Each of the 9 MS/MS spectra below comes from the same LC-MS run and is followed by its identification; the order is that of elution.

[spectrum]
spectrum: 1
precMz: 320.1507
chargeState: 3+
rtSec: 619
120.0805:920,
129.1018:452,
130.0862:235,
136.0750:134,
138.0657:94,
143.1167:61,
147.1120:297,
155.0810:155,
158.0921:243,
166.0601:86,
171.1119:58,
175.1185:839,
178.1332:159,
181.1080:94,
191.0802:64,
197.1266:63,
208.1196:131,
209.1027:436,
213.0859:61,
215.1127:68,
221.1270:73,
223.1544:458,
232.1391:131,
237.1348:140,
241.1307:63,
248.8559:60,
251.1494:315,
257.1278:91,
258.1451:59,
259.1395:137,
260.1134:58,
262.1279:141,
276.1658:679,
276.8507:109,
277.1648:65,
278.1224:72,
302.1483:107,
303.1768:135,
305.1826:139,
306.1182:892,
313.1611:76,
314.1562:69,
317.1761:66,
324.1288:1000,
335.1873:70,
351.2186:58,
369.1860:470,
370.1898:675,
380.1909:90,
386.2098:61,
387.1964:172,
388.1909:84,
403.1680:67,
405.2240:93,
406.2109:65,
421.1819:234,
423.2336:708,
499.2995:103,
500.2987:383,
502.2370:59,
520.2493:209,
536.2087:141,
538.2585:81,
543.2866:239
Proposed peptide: HADPDFTR
Estimated confidence: 0.99
Alternatives: none
Molecular formula: C41H59N13O14
Cleavages seen: 6 of 7
Species: Homo sapiens
Stretches of unproven order: H1-A2
Annotated peaks: 120.0805 [F immonium], 158.0921 [y1-NH3], 175.1185 [y1], 181.1080 [a2], 209.1027 [b2], 213.0859 [int(DP)], 259.1395 [y2-NH3], 276.1658 [y2], 306.1182 [b3-H2O], 324.1288 [b3], 403.1680 [b4-H2O], 405.2240 [y3-H2O], 406.2109 [y3-NH3], 421.1819 [b4], 423.2336 [y3], 520.2493 [y4-H2O], 536.2087 [b5], 538.2585 [y4]

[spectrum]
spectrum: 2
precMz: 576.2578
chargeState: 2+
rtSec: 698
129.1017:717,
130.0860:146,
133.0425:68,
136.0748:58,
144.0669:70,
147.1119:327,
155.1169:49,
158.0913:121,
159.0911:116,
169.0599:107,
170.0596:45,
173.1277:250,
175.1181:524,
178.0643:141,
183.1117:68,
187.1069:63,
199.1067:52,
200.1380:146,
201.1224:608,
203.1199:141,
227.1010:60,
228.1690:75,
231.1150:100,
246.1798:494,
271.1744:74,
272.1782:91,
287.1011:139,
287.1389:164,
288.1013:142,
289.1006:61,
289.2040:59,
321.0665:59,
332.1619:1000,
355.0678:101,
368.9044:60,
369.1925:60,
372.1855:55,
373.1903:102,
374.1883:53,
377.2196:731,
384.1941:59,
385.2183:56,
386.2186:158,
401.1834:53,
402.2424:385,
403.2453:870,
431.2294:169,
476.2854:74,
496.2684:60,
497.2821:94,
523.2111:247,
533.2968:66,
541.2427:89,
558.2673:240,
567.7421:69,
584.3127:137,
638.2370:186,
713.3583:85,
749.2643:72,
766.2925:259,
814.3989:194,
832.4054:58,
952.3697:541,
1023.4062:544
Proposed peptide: KAWQDC(cam)GMR
Estimated confidence: 0.99
Alternatives: none
Molecular formula: C47H74N16O14S2
Cleavages seen: 6 of 8
Species: Homo sapiens
Stretches of unproven order: C6-M8
Annotated peaks: 133.0425 [C(cam) immonium], 158.0913 [y1-NH3], 159.0911 [W immonium], 175.1181 [y1], 183.1117 [b2-NH3], 200.1380 [b2], 369.1925 [b3-NH3], 386.2186 [b3], 496.2684 [b4-H2O], 523.2111 [y4], 567.7421 [parent-NH3 2+], 638.2370 [y5], 749.2643 [y6-NH3], 766.2925 [y6], 952.3697 [y7], 1023.4062 [y8]

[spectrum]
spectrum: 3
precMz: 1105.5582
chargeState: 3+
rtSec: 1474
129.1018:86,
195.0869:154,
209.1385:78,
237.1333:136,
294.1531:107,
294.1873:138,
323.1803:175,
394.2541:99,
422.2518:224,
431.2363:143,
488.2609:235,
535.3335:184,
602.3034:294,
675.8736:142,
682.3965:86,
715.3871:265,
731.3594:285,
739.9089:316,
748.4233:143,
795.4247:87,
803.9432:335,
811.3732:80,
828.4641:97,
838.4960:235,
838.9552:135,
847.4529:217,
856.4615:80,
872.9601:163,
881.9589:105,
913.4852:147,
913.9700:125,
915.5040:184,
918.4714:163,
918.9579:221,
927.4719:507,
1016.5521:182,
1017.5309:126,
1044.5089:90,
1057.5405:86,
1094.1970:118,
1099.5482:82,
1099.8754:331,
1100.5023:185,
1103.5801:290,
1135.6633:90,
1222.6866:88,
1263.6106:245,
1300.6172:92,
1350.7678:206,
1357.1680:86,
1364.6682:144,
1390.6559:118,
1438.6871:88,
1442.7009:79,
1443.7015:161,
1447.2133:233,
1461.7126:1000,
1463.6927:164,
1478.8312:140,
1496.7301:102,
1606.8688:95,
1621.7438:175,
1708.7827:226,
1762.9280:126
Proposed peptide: KGHVLFRPTVSQQQSC(cam)PTC(cam)STSLLNGHFK
Estimated confidence: 0.99
Alternatives: none
Molecular formula: C143H228N44O43S2
Cleavages seen: 22 of 28
Species: Homo sapiens
Stretches of unproven order: K1-H3, P8-V10, H27-K29
Annotated peaks: 129.1018 [y1-H2O], 195.0869 [int(GH)], 209.1385 [int(HV-CO)], 237.1333 [int(HV)], 294.1531 [int(GHV)], 323.1803 [b3], 394.2541 [a4], 422.2518 [b4], 431.2363 [y3], 488.2609 [y4], 535.3335 [b5], 602.3034 [y5], 675.8736 [b12 2+], 682.3965 [b6], 715.3871 [y6], 731.3594 [y13 2+], 739.9089 [b13 2+], 795.4247 [b14-NH3 2+], 803.9432 [b14 2+], 811.3732 [y14 2+], 828.4641 [y7], 838.4960 [b7], 838.9552 [b15-NH3 2+], 847.4529 [b15 2+], 915.5040 [y8], 918.4714 [b16-H2O 2+], 918.9579 [b16-NH3 2+], 927.4719 [b16 2+], 1016.5521 [y9], 1017.5309 [b18-H2O 2+], 1099.5482 [parent-H2O 3+], 1099.8754 [parent-NH3 3+], 1103.5801 [y10], 1135.6633 [b10], 1222.6866 [b11], 1263.6106 [y11], 1300.6172 [b23 2+], 1350.7678 [b12], 1357.1680 [b24 2+], 1364.6682 [y12], 1390.6559 [y24 2+], 1438.6871 [y25-NH3 2+], 1442.7009 [b26 2+], 1443.7015 [y13-H2O], 1447.2133 [y25 2+], 1461.7126 [y13], 1478.8312 [b13], 1496.7301 [y26 2+], 1606.8688 [b14], 1621.7438 [y14], 1708.7827 [y15]

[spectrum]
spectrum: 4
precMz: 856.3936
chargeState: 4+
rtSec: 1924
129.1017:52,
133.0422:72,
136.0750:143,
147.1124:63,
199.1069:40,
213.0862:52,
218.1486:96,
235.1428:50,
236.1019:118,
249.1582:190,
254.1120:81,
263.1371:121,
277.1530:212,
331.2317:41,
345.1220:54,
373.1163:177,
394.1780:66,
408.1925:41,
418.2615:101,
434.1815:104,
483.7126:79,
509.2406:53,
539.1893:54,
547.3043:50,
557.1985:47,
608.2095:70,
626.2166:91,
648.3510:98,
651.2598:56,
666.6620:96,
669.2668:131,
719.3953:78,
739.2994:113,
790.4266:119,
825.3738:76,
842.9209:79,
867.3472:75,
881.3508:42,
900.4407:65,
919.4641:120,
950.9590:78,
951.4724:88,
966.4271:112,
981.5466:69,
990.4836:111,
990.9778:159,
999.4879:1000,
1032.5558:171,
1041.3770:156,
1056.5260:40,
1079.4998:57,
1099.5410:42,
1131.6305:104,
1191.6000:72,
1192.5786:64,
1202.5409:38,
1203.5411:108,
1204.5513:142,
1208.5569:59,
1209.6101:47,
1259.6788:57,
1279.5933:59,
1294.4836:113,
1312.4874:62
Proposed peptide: IYMTC(cam)PDC(cam)PSSIPTDSSNHQVLEAATESLAK
Estimated confidence: 0.99
Alternatives: none
Molecular formula: C143H228N38O53S3
Cleavages seen: 24 of 30
Species: Homo sapiens
Stretches of unproven order: I1-Y2, P6-D7, P9-S10, S16-H19
Annotated peaks: 129.1017 [y1-H2O], 133.0422 [C(cam) immonium], 136.0750 [Y immonium], 147.1124 [y1], 199.1069 [int(PT)], 213.0862 [int(PD)], 218.1486 [y2], 249.1582 [a2], 277.1530 [b2], 331.2317 [y3], 345.1220 [int(C(cam)PS)], 373.1163 [int(C(cam)PD)], 408.1925 [b3], 418.2615 [y4], 509.2406 [b4], 547.3043 [y5], 557.1985 [int(PDC(cam)PS)], 648.3510 [y6], 651.2598 [b5-H2O], 666.6620 [y19 3+], 669.2668 [b5], 719.3953 [y7], 790.4266 [y8], 842.9209 [y16 2+], 881.3508 [b7], 900.4407 [y17 2+], 919.4641 [y9], 950.9590 [y18 2+], 990.4836 [y19-H2O 2+], 990.9778 [y19-NH3 2+], 999.4879 [y19 2+], 1032.5558 [y10], 1041.3770 [b8], 1099.5410 [y21 2+], 1131.6305 [y11], 1191.6000 [y23 2+], 1259.6788 [y12], 1294.4836 [b11-H2O], 1312.4874 [b11]

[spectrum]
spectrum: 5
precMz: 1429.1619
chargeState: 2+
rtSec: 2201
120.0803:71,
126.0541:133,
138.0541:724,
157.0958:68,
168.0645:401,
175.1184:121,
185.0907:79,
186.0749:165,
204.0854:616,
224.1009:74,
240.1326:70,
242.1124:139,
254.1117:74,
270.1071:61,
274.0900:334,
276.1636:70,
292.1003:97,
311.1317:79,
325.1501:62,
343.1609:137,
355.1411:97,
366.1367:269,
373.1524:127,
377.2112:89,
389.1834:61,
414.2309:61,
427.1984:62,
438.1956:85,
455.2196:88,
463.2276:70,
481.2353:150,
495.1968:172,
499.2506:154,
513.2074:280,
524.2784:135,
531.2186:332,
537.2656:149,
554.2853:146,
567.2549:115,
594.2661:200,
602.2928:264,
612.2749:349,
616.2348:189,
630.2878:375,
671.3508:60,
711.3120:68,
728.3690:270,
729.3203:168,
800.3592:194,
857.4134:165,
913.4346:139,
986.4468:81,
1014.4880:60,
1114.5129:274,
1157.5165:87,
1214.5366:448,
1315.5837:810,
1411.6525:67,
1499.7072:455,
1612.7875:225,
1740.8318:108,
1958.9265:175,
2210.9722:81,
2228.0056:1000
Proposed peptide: MGPSSAVPGDSMQLAITGGNEEGFFTTR
Estimated confidence: 0.99
Alternatives: none
Molecular formula: C121H189N33O43S2
Cleavages seen: 18 of 27
Species: Homo sapiens
Stretches of unproven order: M1-S4, S5-A6, P8-D10, S11-M12, A15-I16, G19-N20
Annotated peaks: 120.0803 [F immonium], 157.0958 [int(PS-CO)], 175.1184 [y1], 185.0907 [int(PS)], 224.1009 [int(GPS-H2O)], 242.1124 [int(GPS)], 270.1071 [int(PGD)], 276.1636 [y2], 343.1609 [int(PSSA)], 355.1411 [b4-H2O], 373.1524 [b4], 377.2112 [y3], 513.2074 [b6-H2O], 524.2784 [y4], 531.2186 [b6], 602.2928 [a7], 612.2749 [b7-H2O], 616.2348 [int(PGDSMQ)], 630.2878 [b7], 671.3508 [y5], 728.3690 [y6], 857.4134 [y7], 986.4468 [y8], 1114.5129 [y21 2+], 1157.5165 [y10], 1214.5366 [y11], 1315.5837 [y12], 1499.7072 [y14], 1612.7875 [y15], 1740.8318 [y16], 1958.9265 [y18], 2210.9722 [y21-NH3], 2228.0056 [y21]

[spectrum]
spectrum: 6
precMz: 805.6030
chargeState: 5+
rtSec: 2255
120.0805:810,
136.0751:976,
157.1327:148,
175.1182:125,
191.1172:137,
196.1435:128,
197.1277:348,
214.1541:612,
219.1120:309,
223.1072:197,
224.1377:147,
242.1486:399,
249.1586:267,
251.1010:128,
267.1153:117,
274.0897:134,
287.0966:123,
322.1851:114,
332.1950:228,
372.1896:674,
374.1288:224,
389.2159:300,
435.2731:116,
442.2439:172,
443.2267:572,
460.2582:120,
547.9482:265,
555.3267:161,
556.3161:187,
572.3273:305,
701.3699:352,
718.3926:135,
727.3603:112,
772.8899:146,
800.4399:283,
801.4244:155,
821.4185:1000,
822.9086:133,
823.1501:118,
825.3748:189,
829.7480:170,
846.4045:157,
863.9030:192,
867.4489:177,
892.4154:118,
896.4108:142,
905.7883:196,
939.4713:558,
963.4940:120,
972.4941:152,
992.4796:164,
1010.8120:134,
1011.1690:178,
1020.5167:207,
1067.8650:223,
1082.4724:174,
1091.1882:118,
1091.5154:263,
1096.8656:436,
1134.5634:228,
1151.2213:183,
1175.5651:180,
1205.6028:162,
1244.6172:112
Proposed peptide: QLFALYSGNDVTDISDDRFPKPPEIANGYVEHLFR
Estimated confidence: 0.99
Alternatives: none
Molecular formula: C183H271N47O56
Cleavages seen: 23 of 34
Species: Homo sapiens
Stretches of unproven order: Q1-L2, G8-D10, S15-K21, P23-I25
Annotated peaks: 120.0805 [F immonium], 136.0751 [Y immonium], 175.1182 [y1], 191.1172 [int(FA-CO)], 214.1541 [a2], 219.1120 [int(FA)], 223.1072 [int(YS-CO)], 224.1377 [b2-H2O], 242.1486 [b2], 251.1010 [int(YS)], 287.0966 [int(GND)], 322.1851 [y2], 332.1950 [int(LFA)], 372.1896 [b3-NH3], 374.1288 [int(SGND)], 389.2159 [b3], 435.2731 [y3], 442.2439 [b4-H2O], 443.2267 [b4-NH3], 460.2582 [b4], 547.9482 [y14 3+], 555.3267 [b5-H2O], 556.3161 [b5-NH3], 572.3273 [y4], 701.3699 [y5], 718.3926 [b6-H2O], 772.8899 [y13 2+], 800.4399 [y6], 821.4185 [y14 2+], 829.7480 [y21 3+], 867.4489 [y22 3+], 905.7883 [y23 3+], 939.4713 [y24 3+], 963.4940 [y7], 972.4941 [y25 3+], 1020.5167 [y8], 1067.8650 [y28 3+], 1091.5154 [b10-H2O], 1096.8656 [y29 3+], 1134.5634 [y9], 1151.2213 [y30 3+], 1205.6028 [y10]

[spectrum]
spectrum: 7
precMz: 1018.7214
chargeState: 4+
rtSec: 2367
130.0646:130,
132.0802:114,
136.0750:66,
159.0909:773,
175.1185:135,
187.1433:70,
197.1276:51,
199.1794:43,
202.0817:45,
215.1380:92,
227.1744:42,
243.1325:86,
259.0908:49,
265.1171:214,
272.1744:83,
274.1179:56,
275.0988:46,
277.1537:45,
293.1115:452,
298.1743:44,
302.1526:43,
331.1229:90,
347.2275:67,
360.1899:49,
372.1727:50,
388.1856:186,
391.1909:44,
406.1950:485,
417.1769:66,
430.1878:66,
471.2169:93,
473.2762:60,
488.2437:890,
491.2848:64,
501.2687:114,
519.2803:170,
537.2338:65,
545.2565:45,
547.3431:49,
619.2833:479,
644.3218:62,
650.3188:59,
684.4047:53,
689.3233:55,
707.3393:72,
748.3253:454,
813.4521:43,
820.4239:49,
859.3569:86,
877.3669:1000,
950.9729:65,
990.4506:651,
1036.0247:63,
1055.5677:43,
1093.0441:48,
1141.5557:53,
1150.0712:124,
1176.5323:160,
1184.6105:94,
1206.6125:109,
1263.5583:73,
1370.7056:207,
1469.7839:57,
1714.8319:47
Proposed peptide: EYLIMGLDGATYDLEGHPQYLLDSNSWIEEMPSER
Estimated confidence: 0.90
Alternatives: none
Molecular formula: C180H267N43O61S2
Cleavages seen: 15 of 34
Stretches of unproven order: E1-Y2, D8-N25, S33-E34
Annotated peaks: 136.0750 [Y immonium], 159.0909 [W immonium], 175.1185 [y1], 199.1794 [int(LI-CO)], 202.0817 [int(SN)], 215.1380 [int(LE-CO)], 227.1744 [int(LI)], 243.1325 [int(LE)], 259.0908 [int(EE)], 265.1171 [a2], 274.1179 [int(SW)], 275.0988 [b2-H2O], 277.1537 [int(YL)], 293.1115 [b2], 302.1526 [int(IMG)], 372.1727 [int(IEE)], 388.1856 [b3-H2O], 391.1909 [y3], 406.1950 [b3], 417.1769 [int(MGLD)], 430.1878 [int(LDSN)], 471.2169 [y4-NH3], 488.2437 [y4], 491.2848 [a4], 501.2687 [b4-H2O], 519.2803 [b4], 619.2833 [y5], 650.3188 [b5], 689.3233 [b6-H2O], 707.3393 [b6], 748.3253 [y6], 820.4239 [b7], 859.3569 [y7-H2O], 877.3669 [y7], 990.4506 [y8], 1176.5323 [y9], 1263.5583 [y10]

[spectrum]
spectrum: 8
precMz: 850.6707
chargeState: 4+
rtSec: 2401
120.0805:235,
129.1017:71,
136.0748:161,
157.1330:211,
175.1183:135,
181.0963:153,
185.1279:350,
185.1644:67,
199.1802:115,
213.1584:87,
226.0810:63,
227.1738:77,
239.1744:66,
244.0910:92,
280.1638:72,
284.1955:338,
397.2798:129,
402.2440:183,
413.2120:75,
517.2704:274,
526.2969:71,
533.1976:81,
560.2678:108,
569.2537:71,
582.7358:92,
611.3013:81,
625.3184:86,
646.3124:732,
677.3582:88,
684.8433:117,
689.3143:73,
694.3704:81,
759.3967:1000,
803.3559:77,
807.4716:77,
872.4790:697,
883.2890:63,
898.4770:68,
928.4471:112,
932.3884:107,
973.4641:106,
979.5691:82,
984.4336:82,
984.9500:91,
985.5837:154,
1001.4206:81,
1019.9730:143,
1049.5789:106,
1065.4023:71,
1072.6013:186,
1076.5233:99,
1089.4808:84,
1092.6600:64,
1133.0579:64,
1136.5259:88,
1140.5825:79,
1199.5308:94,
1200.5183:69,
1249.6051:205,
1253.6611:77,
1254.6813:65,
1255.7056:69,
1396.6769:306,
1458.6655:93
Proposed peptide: (pyro)-QKDVDKEFYLFPTVFDENESLLLEDNIR
Estimated confidence: 0.90
Alternatives: none
Molecular formula: C155H231N35O51
Cleavages seen: 12 of 27
Species: Homo sapiens
Stretches of unproven order: Q1-D5, K6-F8, P12-E19, S20-L21, N26-I27
Annotated peaks: 120.0805 [F immonium], 136.0748 [Y immonium], 175.1183 [y1], 199.1802 [int(LL-CO)], 226.0810 [int(EN-H2O)], 227.1738 [int(LL)], 244.0910 [int(EN)], 402.2440 [y3], 517.2704 [y4], 560.2678 [int(PTVFD)], 569.2537 [b5], 646.3124 [y5], 689.3143 [int(PTVFDE)], 759.3967 [y6], 872.4790 [y7], 973.4641 [b8], 1072.6013 [y9], 1136.5259 [b9], 1199.5308 [b20-NH3 2+], 1249.6051 [b10], 1396.6769 [b11]

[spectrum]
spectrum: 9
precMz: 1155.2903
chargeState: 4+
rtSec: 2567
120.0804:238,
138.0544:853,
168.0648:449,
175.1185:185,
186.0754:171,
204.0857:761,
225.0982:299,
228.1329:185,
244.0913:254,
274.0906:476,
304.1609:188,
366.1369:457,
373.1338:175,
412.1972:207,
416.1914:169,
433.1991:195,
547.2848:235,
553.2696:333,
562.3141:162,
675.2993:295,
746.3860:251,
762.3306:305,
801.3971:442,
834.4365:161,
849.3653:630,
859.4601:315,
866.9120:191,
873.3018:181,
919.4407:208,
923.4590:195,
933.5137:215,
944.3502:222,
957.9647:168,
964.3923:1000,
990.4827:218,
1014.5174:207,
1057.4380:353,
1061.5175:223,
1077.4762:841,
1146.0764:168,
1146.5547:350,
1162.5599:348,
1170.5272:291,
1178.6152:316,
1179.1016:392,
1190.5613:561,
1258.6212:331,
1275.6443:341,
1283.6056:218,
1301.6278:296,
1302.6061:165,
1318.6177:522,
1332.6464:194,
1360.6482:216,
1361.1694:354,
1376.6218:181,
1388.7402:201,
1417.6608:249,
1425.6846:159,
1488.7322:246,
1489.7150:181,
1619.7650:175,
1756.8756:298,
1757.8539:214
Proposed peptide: DGEC(cam)PWQALLINEENEGFC(cam)GGTILSEFYILTAAHC(cam)LYQAK
Estimated confidence: 0.90
Alternatives: none
Molecular formula: C205H305N51O65S3
Cleavages seen: 15 of 39
Species: Homo sapiens
Stretches of unproven order: D1-A8, N12-E16, G17-F18, G20-I23, S25-Y28, H34-K40
Annotated peaks: 120.0804 [F immonium], 373.1338 [int(NEE)], 412.1972 [int(PWQ)], 919.4407 [y7], 944.3502 [b8], 957.9647 [y16 2+], 990.4827 [y8], 1014.5174 [y17 2+], 1057.4380 [b9], 1061.5175 [y9], 1162.5599 [y10], 1170.5272 [b10], 1178.6152 [y21 2+], 1258.6212 [y22 2+], 1275.6443 [y11], 1283.6056 [b11], 1360.6482 [y24 2+], 1388.7402 [y12]
Probable co-eluting peptide: SFAAGIQALGGTNINDAMLMAVQLLDSSNQEER, charge 3, m/z 1155.57; its peaks: 175.1185 [y1], 304.1609 [y2], 547.2848 [b6], 675.2993 [y5], 746.3860 [b8], 762.3306 [y6], 849.3653 [y7], 859.4601 [b9], 964.3923 [y8], 1077.4762 [y9], 1190.5613 [y10], 1318.6177 [y11], 1488.7322 [y13], 1619.7650 [y14]

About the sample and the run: Species: Homo sapiens. Serum proteomes were profiled longitudinally in mother-infant dyads with HLA-conferred type 1 diabetes susceptibility, where infants were weaned to extensively hydrolyzed or regular infant formula. Maternal samples were taken in pregnancy, at delivery and postpartum, and infant samples from cord blood onward, to study feeding effects, dyad correlations and perinatal and age-related changes. Experimental condition: material: serum; clinical group: HLA-conferred type 1 diabetes risk; time: time of delivery. The enzyme used for digestion was trypsin. Spectra were recorded on Q Exactive HF using HCD fragmentation.